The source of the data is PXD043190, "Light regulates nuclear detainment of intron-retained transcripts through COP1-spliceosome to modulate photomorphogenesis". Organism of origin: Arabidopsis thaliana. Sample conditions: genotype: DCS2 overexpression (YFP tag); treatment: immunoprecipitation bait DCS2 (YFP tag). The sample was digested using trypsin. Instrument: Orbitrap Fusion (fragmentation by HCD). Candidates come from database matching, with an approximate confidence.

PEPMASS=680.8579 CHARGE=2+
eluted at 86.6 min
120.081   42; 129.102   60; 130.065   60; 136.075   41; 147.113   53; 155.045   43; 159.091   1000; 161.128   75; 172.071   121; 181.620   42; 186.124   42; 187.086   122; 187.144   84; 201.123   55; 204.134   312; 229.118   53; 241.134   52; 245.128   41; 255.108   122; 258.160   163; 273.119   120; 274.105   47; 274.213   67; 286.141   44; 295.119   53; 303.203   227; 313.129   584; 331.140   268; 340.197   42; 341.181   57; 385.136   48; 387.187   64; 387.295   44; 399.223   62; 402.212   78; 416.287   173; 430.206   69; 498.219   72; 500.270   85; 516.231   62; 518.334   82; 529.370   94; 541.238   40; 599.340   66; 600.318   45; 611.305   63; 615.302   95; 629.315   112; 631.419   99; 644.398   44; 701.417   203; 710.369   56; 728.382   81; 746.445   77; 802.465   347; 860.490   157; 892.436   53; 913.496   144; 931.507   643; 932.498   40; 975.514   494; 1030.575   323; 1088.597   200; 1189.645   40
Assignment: GSWVETGDILVGK
Confidence in the match: almost certain, 99%
Elemental formula: C61H97N15O20; Calculated mass: 1359.7034 Da; Mass error: -1.6 ppm; Explained intensity: 60%; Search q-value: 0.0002; Measured neutral mass: 1359.701 Da; Peptide ends: one end was not made by the enzyme; Residues the ladder does not order: G1-W3
Assignments: 129.10 y1-H2O, 147.11 y1, 159.09 immonium W, 186.12 y2-H2O, 201.12 int VE-CO, 204.13 y2, 229.12 int VE, 274.11 int TGD, 286.14 int GDI, 303.20 y3, 313.13 b3-H2O, 331.14 b3, 387.19 int VETG, 399.22 int GDIL, 402.21 a4, 416.29 y4, 430.21 b4, 529.37 y5, 541.24 b5-H2O, 600.32 y11-NH3++, 644.40 y6, 701.42 y7, 802.47 y8, 913.50 y9-H2O, 931.51 y9, 1030.58 y10